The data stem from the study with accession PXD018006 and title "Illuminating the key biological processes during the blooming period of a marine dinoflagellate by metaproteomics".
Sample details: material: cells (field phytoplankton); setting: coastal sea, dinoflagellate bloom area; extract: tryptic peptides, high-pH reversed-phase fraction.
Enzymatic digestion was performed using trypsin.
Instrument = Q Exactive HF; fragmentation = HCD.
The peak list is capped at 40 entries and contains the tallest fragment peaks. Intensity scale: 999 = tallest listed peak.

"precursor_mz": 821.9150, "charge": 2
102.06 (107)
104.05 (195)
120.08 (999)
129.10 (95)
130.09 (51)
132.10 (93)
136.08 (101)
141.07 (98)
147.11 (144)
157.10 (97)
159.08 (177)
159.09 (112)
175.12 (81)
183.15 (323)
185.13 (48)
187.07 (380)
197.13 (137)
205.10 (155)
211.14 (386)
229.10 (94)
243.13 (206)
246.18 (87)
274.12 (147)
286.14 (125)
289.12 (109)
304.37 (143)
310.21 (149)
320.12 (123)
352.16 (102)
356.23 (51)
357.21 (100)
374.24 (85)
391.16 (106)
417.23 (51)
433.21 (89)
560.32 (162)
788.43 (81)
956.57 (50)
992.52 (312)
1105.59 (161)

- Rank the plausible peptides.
  ADFGFLGFDLWQVK
Confidence: 99%

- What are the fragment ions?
  120.08 -> imm F | 129.10 -> y(1)-H2O | 130.09 -> y(1)-NH3 | 147.11 -> y(1) | 159.08 -> a(2) | 159.09 -> imm W | 187.07 -> b(2) | 205.10 -> internal FG | 246.18 -> y(2) | 320.12 -> internal DFG | 352.16 -> internal FGF | 356.23 -> y(3)-H2O | 357.21 -> y(3)-NH3 | 374.24 -> y(3) | 391.16 -> b(4) | 433.21 -> internal LGFD | 560.32 -> y(4) | 788.43 -> y(6) | 992.52 -> y(8) | 1105.59 -> y(9)

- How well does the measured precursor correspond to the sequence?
  Expected m/z 821.9168; deviation -2.2 ppm.